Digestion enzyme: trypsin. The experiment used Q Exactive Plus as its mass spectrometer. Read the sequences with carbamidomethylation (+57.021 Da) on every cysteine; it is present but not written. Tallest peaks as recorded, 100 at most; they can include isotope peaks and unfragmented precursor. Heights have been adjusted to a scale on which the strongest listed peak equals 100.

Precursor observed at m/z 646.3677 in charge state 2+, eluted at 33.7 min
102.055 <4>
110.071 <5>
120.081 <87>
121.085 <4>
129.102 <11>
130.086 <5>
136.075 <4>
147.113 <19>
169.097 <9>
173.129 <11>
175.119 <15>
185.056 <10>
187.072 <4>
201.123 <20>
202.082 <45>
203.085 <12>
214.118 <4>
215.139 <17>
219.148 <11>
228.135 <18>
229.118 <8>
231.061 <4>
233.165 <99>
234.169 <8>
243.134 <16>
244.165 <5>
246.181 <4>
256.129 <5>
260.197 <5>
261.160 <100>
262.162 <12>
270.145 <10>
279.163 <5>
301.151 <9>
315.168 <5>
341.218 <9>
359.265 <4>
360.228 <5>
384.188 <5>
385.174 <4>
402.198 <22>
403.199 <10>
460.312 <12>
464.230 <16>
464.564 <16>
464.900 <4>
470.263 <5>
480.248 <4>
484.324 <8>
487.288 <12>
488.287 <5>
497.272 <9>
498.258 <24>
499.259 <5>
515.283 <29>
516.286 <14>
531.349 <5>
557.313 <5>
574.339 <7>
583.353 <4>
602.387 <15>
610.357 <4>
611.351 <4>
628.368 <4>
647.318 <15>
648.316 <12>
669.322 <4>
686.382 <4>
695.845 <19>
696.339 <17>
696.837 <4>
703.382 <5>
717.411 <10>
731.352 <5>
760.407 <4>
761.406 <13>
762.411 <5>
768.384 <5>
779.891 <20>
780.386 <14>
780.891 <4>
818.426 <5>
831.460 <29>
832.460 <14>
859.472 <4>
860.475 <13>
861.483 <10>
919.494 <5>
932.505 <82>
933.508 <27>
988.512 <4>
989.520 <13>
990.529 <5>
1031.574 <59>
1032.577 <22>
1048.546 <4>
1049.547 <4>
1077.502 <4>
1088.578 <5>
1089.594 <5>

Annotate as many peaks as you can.
147.11 = y1+; 246.18 = y2+; 359.27 = y3+; 460.31 = y4+; 531.35 = y5+; 602.39 = y6+; 717.41 = y7+; 831.46 = y8+; 932.51 = y9+; 1031.57 = y10+; 261.16 = b2+; 360.23 = b3+; 129.10 = y1-H2O+; 130.09 = y1-NH3+; 557.31 = b5-H2O+; 233.17 = a2+; 173.13 = VT-CO internal; 187.07 = DA internal; 201.12 = VT internal; 215.14 = TI internal; 315.17 = VTN internal; 120.08 = immonium F; 121.09 = immonium F isotope; 234.17 = a2+ isotope; 262.16 = b2+ isotope; 832.46 = y8+ isotope; 933.51 = y9+ isotope; 1032.58 = y10+ isotope

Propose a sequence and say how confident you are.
{"LFVTNDAATIVK": "99%"}

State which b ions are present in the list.
b2 and b3.

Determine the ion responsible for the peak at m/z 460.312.
The peak at m/z 460.312 is assigned to y4+, which represents the last 4 residues (TIVK), charge 1+.

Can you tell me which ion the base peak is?
m/z 261.160 = b2+; the first 2 residues (LF), charge 1+.

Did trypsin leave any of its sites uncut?
None.